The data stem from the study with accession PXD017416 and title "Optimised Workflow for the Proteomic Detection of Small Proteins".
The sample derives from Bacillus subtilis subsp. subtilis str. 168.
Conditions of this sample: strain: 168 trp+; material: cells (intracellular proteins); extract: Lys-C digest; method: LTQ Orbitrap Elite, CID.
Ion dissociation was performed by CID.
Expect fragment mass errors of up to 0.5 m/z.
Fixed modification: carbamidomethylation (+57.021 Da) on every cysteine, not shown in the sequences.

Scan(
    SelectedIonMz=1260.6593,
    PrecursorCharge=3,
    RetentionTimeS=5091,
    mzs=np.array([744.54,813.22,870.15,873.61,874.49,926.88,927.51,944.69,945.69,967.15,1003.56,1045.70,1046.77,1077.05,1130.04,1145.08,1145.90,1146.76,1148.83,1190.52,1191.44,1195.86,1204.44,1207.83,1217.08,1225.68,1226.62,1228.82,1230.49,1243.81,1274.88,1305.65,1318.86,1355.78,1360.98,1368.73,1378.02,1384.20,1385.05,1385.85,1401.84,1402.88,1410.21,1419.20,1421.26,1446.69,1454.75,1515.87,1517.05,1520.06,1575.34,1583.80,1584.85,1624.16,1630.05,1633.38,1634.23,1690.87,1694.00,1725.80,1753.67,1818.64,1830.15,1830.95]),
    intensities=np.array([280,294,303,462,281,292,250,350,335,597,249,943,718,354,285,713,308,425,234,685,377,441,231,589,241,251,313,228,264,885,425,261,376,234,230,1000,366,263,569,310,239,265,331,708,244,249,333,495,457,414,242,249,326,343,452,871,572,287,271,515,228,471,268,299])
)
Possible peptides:
1. LN[+0.9840]GGAM[+15.9949]RVPTPN[+0.9840]VSLVDLVAELNQEVTAEEVNAALK (confidence 0.25)
2. LN[+0.9840]GGAM[+15.9949]RVPTPNVSLVDLVAELN[+0.9840]QEVTAEEVNAALK (confidence 0.15)
3. LNGGAM[+15.9949]RVPTPN[+0.9840]VSLVDLVAELNQEVTAEEVNAALK with an M+1 precursor (confidence 0.10)
4. LNGGAM[+15.9949]RVPTPN[+0.9840]VSLVDLVAELN[+0.9840]QEVTAEEVNAALK (confidence 0.10)
5. another sequence or form (confidence 0.40)
Marked peaks (top candidate): 1045.70: y10, 1046.77: y10 isotope, 1419.20: b27++, 1190.52: b23++, 1725.80: b33++, 1515.87: y14, 873.61: y8, 1517.05: y14 isotope, 1146.76: y32+++, 1318.86: b25++, 1077.05: b21++, 944.69: y9, 1226.62: b12, 813.22: b16++, 874.49: y8 isotope, 744.54: y7, 1384.20: y26++, 1401.84: y13